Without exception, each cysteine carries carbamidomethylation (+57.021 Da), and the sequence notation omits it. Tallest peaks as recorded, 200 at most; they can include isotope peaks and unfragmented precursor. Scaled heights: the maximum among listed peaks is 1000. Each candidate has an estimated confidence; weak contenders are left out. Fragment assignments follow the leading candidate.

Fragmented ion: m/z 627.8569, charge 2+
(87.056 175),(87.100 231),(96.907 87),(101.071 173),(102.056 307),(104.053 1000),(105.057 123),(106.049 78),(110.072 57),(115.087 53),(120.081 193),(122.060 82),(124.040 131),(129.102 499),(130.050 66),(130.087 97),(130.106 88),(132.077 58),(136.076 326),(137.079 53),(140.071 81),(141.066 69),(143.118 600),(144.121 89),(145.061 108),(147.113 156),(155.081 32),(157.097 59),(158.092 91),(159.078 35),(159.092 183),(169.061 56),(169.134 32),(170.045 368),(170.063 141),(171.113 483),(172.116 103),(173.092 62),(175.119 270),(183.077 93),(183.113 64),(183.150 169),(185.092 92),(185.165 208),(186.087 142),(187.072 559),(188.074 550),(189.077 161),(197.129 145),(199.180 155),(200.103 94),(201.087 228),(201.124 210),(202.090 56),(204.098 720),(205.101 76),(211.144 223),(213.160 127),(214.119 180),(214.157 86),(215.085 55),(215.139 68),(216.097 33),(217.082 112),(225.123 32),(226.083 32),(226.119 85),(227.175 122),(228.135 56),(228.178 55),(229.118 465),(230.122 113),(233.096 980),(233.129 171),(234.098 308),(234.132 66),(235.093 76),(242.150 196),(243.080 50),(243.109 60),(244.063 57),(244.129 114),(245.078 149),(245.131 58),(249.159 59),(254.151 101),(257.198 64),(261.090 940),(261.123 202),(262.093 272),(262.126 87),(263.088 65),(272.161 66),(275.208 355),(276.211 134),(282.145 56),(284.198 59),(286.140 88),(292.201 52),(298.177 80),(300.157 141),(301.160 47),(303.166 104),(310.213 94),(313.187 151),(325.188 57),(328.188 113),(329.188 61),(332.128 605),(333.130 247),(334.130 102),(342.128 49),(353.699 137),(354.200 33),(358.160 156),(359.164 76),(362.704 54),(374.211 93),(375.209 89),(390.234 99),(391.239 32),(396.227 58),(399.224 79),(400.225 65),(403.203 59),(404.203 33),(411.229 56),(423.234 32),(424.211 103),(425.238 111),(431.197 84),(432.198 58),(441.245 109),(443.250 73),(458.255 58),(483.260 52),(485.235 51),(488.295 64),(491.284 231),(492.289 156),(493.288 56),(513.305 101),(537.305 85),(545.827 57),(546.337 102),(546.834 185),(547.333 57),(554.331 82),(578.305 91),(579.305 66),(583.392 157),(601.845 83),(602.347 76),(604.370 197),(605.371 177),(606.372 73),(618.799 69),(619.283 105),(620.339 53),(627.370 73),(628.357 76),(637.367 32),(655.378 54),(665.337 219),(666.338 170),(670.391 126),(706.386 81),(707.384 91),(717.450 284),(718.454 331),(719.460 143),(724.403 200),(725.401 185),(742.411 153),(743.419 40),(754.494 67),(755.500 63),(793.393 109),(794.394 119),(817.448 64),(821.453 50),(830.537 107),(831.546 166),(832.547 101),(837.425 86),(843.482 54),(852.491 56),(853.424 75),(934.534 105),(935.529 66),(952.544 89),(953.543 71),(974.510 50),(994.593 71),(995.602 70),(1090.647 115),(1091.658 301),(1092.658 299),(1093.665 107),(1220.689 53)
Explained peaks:
204.098 y2
303.166 y3
513.305 y5
242.150 b2
313.187 b3
441.245 b4
554.331 b5
655.378 b6
742.411 b7
952.544 b9
186.087 y2-H2O
187.072 y2-NH3
286.140 y3-NH3
399.224 y4-NH3
225.123 b2-NH3
423.234 b4-H2O
537.305 b5-NH3
637.367 b6-H2O
724.403 b7-H2O
821.453 b8-H2O
934.534 b9-H2O
101.071 a1
214.157 a2
87.056 N immonium
205.101 y2 iso1
725.401 b7-H2O iso1
743.419 b7 iso1
953.543 b9 iso1
Plausible peptides:
1. QLAQLTSPLVNA (0.98)
Molecular formula: C55H95N15O18
Calculated mass: 1253.6980 Da
Precursor neutral mass: 1253.699 Da
Stretches of unproven order: Q1-L2, P8-L9, N11-A12

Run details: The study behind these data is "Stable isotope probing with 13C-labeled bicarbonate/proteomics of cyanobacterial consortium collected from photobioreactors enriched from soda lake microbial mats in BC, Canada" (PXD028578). Recorded for this sample: organism: cyanobacterial consortium (Candidatus Phormidium alkaliphilum with heterotrophic bacteria); material: cell pellet; treatment: 13C-bicarbonate (2% 13C); setting: stirred photobioreactor, 16:8 h light:dark. The protein sample was treated with trypsin for digestion. Instrument used: Q Exactive. Fragmentation used: HCD.